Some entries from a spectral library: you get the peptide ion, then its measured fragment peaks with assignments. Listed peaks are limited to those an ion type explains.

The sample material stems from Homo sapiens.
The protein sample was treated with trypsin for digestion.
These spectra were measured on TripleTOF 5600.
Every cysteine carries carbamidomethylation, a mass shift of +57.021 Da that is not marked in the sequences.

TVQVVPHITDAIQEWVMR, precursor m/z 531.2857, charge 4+
159.092 16 imm. W
173.126 56 a2
175.120 18 y1
201.126 20 b2
306.160 38 y2
329.179 35 b3
405.235 27 y3
415.707 23 y6-H2O²⁺
564.276 17 internal PHITD
591.298 49 y4
635.317 14 internal PHITDA
720.364 100 y5
831.392 49 y6-NH3
848.404 34 y6
961.506 14 y7
1090.591 15 b10
1161.627 31 b11
Assignment confidence: 99%

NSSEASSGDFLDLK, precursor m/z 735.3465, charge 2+
84.081 16 imm. K-NH3
120.079 28 imm. F
147.110 19 y1
202.079 67 b2
217.083 16 internal SE
260.196 58 y2
261.123 16 a3
271.105 25 b3-H2O
375.151 21 internal SSEA
400.150 23 b4-H2O
418.158 19 b4
488.310 24 y4
489.190 17 b5
635.369 28 y5
807.420 44 y7
894.455 49 y8
981.502 100 y9
1052.522 65 y10
1163.557 14 y11-H2O
1181.583 56 y11
1268.614 28 y12
Assignment confidence: 99%

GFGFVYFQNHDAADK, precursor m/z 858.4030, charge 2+
177.102 49 a2
205.096 52 b2
262.115 100 b3
262.141 15 y2
304.164 18 internal GFV
333.182 13 y3
381.193 55 a4
404.209 21 y4
409.194 34 b4
519.243 15 y5
604.774 18 y10²⁺
654.300 13 y11²⁺
770.339 27 y7
881.375 31 y8-NH3
898.384 14 y8
1028.452 14 y9-NH3
1045.484 42 y9
1191.517 23 y10-NH3
1208.540 55 y10
1307.597 27 y11
Assignment confidence: 99%